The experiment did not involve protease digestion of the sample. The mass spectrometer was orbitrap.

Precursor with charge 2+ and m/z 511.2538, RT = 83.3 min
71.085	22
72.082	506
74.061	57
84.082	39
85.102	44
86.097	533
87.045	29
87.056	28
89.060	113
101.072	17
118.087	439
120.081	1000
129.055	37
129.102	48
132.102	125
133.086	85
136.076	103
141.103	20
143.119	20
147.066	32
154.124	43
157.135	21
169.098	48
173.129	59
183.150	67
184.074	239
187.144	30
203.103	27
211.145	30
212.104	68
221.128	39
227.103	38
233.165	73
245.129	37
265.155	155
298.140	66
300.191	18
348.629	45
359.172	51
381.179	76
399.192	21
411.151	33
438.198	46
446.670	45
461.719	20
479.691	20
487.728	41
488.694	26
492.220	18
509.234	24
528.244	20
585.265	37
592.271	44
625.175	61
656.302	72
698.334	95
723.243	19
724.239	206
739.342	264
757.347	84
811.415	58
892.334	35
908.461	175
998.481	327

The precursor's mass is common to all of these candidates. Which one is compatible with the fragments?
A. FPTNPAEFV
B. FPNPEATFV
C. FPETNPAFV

Answer: B

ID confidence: 99%
Fragment ions:
imm(F)	120.08
imm(V)	72.08
y1	118.09
b7-H2O	739.34
y2	265.16
b7	757.35
b6	656.30
int PN	212.10
int PEA	298.14
imm(T)	74.06
b3	359.17
int PNPE	438.20
int PE	227.10
b5	585.27
b2	245.13
imm(N)	87.06
int PNPEA	509.23